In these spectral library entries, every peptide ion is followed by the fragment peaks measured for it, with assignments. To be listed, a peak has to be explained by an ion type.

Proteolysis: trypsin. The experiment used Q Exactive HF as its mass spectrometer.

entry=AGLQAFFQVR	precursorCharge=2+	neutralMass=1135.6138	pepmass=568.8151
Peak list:
101.071[19] <a2+>
120.081[40] <imm F>
129.066[3] <b2+>
143.118[14] <internal GL-CO>
158.092[5] <y1-NH3+>
171.112[5] <internal GL>
172.108[2] <internal QA-CO>
175.119[27] <y1+>
200.103[6] <internal QA>
214.155[4] <a3+>
242.150[25] <b3+>
257.160[2] <y2-NH3+>
274.186[7] <y2+>
276.133[6] <internal FQ>
299.172[4] <internal GLQ>
313.186[2] <internal LQA>
370.207[5] <b4+>
402.245[14] <y3+>
441.246[2] <b5+>
532.290[2] <y4-NH3+>
549.315[35] <y4+>
696.382[53] <y5+>
767.419[100] <y6+>
878.451[20] <y7-NH3+>
895.478[43] <y7+>
How sure: near certain, 99%

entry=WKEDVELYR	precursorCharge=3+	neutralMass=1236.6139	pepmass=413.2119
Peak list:
102.055[37] <imm E>
136.076[44] <imm Y>
158.092[13] <b2++>
159.092[44] <imm W>
175.119[70] <y1+>
271.616[16] <b4-NH3++>
280.128[7] <b4++>
298.155[28] <b2-NH3+>
315.181[8] <b2+>
321.155[25] <y2-NH3+>
338.182[75] <y2+>
373.171[7] <internal KED>
427.197[7] <b3-NH3+>
434.239[6] <y3-NH3+>
451.266[100] <y3+>
542.225[15] <b4-NH3+>
559.251[19] <b4+>
562.298[41] <y4-H2O+>
580.308[64] <y4+>
679.377[9] <y5+>
794.401[9] <y6+>
923.448[9] <y7+>
How sure: near certain, 99%